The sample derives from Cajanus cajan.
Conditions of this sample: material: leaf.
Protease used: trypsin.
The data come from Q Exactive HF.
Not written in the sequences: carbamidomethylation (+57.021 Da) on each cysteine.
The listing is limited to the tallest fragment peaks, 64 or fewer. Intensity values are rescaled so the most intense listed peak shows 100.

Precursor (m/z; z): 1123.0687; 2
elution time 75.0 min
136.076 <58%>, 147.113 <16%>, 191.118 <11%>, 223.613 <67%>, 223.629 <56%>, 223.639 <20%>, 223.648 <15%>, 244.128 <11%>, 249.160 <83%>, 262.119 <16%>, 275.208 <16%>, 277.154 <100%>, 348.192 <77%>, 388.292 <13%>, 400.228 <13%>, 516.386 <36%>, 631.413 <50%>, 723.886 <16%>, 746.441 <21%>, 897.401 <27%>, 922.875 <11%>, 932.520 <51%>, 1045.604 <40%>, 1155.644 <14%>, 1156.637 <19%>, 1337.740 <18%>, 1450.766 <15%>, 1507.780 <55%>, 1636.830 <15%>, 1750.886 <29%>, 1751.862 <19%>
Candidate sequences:
1) IYAFNEGNYQLWDDKLKK - very strong, 99%
Formula: C105H153N25O30
Calculated mass: 2244.1215 Da
Error: +0.6 ppm
Intensity explained: 73%
Bond coverage: 14 of 17
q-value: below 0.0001
Species: Cajanus cajan
Observed mass: 2244.123 Da
Order not fixed by the main ion series: I1-Y2, N8-Q10
Peak annotations:
- immonium Y, 136.076
- y1+, 147.113
- int. DK, 244.128
- a2+, 249.160
- int. FN, 262.119
- y2+, 275.208
- b2+, 277.154
- b3+, 348.192
- y3+, 388.292
- y4+, 516.386
- y5+, 631.413
- y6+, 746.441
- y7+, 932.520
- y8+, 1045.604
- y9-H2O+, 1155.644
- y9-NH3+, 1156.637
- y11+, 1450.766
- y12+, 1507.780
- y13+, 1636.830
- y14+, 1750.886